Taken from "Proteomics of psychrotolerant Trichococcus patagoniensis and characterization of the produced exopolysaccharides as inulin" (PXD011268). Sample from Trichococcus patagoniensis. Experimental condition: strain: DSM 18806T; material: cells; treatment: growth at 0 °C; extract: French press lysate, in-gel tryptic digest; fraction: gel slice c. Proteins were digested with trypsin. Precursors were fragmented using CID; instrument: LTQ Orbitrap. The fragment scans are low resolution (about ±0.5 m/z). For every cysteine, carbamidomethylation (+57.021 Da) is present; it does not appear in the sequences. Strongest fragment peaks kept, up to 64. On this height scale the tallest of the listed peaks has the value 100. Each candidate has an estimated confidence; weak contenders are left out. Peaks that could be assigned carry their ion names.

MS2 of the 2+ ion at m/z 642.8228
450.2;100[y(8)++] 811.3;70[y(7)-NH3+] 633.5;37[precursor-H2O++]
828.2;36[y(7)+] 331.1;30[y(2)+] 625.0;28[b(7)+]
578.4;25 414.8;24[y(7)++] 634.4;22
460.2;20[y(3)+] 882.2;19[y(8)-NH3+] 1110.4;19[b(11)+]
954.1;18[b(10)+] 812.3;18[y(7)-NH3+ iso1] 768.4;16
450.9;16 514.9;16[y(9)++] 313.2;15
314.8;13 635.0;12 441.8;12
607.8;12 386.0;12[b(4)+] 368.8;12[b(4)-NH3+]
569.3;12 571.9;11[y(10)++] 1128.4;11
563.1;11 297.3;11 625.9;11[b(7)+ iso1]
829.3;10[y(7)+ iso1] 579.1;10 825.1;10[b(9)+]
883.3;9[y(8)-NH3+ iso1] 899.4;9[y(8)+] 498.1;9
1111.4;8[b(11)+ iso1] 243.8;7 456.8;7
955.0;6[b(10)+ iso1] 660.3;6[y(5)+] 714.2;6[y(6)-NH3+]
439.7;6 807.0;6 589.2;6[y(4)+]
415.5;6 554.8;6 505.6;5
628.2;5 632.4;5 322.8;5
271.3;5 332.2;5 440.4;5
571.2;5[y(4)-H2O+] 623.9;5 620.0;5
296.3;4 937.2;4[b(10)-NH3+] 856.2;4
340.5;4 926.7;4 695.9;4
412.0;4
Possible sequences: {"AANEAPAAEERR": 0.99}
Mods: none | Chemical formula: C51H85N19O20 | Mass error: +7.2 ppm | Matched intensity: 64% | Backbone bonds with an ion: 9 of 11 | Residues the ladder does not order: P6-A7